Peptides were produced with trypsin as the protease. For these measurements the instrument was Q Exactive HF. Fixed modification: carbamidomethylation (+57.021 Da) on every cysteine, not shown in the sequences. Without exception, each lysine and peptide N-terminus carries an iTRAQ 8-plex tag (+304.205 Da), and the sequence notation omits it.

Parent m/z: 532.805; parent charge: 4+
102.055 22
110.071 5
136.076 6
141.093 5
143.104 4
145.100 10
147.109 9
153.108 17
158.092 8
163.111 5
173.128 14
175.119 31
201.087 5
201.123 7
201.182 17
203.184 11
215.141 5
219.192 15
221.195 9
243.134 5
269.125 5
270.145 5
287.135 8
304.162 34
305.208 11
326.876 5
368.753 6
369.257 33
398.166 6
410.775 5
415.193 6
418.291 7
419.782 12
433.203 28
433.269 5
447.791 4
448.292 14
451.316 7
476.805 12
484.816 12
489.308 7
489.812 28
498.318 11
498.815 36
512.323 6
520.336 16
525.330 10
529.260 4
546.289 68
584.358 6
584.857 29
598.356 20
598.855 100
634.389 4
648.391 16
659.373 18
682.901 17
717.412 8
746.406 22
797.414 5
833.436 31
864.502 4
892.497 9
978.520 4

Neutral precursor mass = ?
With 1.00728 as the proton mass, (m/z − 1.00728) × 4 = 2127.191 Da.

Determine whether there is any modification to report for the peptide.
No modification to report.

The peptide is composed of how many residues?
It contains 14 residues.

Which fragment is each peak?
175.119	y(1) +R
304.162	y(2) +E
433.203	y(3) +E
546.289	y(4) +L
659.373	y(5) +I
746.406	y(6) +S
833.436	y(7) +S
369.257	b(1)²⁺ +K
419.782	b(2)²⁺ +T
448.292	b(3)²⁺ +G
498.815	b(4)²⁺ +T
598.855	b(6)²⁺ +AE
648.391	b(7)²⁺ +V
158.092	y(1)-NH3
287.135	y(2)-NH3
415.193	y(3)-H2O
529.260	y(4)-NH3
410.775	b(2)-H2O²⁺
489.812	b(4)-H2O²⁺
525.330	b(5)-H2O²⁺
682.901	b(8)-H2O²⁺
173.128	int. SI-CO
201.087	int. AE
201.123	int. SI
215.141	int. LE-CO
243.134	int. LE
102.055	Imm-E

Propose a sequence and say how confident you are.
KTGTAEVSSILEER (99%)